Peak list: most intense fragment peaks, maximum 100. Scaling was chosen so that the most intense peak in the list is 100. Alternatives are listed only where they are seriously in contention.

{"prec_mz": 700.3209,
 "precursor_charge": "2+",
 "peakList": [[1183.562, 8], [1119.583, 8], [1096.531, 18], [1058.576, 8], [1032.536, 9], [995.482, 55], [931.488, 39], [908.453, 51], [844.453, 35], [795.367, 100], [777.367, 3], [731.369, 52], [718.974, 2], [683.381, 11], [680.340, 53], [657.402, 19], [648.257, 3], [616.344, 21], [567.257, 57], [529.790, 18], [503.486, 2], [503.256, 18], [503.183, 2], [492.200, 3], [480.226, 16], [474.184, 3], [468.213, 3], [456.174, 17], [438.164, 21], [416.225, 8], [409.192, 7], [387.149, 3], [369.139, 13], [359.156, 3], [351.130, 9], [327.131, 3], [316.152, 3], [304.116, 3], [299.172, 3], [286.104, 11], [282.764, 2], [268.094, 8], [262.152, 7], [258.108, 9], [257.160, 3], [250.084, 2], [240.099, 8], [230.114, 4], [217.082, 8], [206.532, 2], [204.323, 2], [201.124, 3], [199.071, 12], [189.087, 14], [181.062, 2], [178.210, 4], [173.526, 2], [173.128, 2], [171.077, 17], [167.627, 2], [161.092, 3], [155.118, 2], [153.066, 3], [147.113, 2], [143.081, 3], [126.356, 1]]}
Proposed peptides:
1. ESSTSLDLSAM(ox)SR | 0.99
Modified residues: oxidation on M11
Chemical formula: C54H94N16O25S
Explained intensity: 73%
Bond coverage: 10 of 12
Source protein: Ecotropic viral integration site 5 ortholog isoform X1 (LOC113495583, A0A7E5VPF0)
Protein positions: 822-834
Species: Trichoplusia ni
Ion assignments:
173.13 → int(SL-CO)
189.09 → a2
199.07 → b2-H2O
201.12 → int(SL)
217.08 → b2
262.15 → y2
286.10 → b3-H2O
304.12 → b3
316.15 → int(SLD)
387.15 → b4-H2O
409.19 → y3
416.23 → y4-CH4SO
474.18 → b5-H2O
480.23 → y4
492.20 → b5
503.26 → y5-CH4SO
567.26 → y5
616.34 → y6-CH4SO
680.34 → y6
731.37 → y7-CH4SO
795.37 → y7
844.45 → y8-CH4SO
908.45 → y8
931.49 → y9-CH4SO
995.48 → y9
1032.54 → y10-CH4SO
1096.53 → y10
1183.56 → y11

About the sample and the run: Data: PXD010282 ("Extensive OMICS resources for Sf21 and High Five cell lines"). Organisms in this study: Spodoptera frugiperda and Trichoplusia ni. Sample details: strain: High Five; material: cells; extract: tryptic peptides, high pH reversed-phase prefractionated; method: MaxQuant Andromeda peak list, HCD FTMS. Protease: trypsin. Fragment m/z values are singly charged equivalents where a charge could be assigned, and as recorded otherwise.